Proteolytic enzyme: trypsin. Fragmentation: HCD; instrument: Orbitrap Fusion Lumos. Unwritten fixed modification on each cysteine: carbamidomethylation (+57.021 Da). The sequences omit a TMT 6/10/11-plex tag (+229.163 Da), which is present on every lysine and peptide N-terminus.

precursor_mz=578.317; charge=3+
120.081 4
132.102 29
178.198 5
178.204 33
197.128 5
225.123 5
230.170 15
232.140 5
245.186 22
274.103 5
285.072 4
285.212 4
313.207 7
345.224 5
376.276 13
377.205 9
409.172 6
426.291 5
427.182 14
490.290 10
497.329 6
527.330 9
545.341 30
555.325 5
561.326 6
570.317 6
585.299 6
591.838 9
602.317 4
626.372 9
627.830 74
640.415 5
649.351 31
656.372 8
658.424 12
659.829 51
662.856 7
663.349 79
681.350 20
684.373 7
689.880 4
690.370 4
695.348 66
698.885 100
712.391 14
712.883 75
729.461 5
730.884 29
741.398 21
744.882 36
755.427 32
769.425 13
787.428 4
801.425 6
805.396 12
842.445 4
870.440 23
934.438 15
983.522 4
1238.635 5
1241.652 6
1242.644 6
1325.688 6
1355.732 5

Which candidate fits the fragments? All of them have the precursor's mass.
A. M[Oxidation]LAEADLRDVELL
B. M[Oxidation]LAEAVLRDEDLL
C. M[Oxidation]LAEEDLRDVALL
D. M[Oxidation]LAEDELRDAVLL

M[Oxidation]LAEDELRDAVLL, listed as D. The b and y ion matches total 8 for A, 8 for B, 11 for C and 13 for D.

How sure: 99%
Peaks accounted for: y1 132.102; y2 245.186; b1 377.205; b2 490.290; b3 561.326; b4 690.370; b5 805.396; b6 934.438; b8 2+ 602.317; b9 2+ 659.829; b10 2+ 695.348; b11 2+ 744.882; b12 2+ 801.425; b2-CH4SO 426.291; b3-CH4SO 497.329; b4-CH4SO 626.372; b5-CH4SO 741.398; b6-CH4SO 870.440; b7-CH4SO 983.522; b10-CH4SO 1325.688; tag ion 230.170